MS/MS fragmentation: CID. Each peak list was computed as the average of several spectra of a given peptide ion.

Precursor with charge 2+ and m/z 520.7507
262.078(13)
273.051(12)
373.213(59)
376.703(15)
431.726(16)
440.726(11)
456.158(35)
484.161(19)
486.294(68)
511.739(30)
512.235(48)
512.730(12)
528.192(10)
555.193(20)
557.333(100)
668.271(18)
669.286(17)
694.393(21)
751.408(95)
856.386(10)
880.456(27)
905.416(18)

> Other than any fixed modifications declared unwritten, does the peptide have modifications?
The answer is yes: carbamidomethylation on C1.

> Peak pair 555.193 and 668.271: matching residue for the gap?
The interval measures 113.078 and matches leucine or isoleucine (L/I), residue mass 113.084.

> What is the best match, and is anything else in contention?
C[+57.0215]EGHALPTR
Est. probability: 0.99

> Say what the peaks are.
  262.078 a2+
  373.213 y3+
  431.726 y8-H2O++
  440.726 y8++
  456.158 a4+
  484.161 b4+
  486.294 y4+
  511.739 parent-H2O++
  512.235 parent-NH3++
  512.730 parent-NH3++ 13C
  555.193 b5+
  557.333 y5+
  668.271 b6+
  694.393 y6+
  751.408 y7+
  880.456 y8+

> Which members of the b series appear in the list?
b4, b5 and b6.

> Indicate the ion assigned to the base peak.
m/z 557.333 is y5+: the last 5 residues (ALPTR), charge 1+.

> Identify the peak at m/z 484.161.
m/z 484.161 is labelled b4+, which refers to the first 4 residues (CEGH), charge 1+.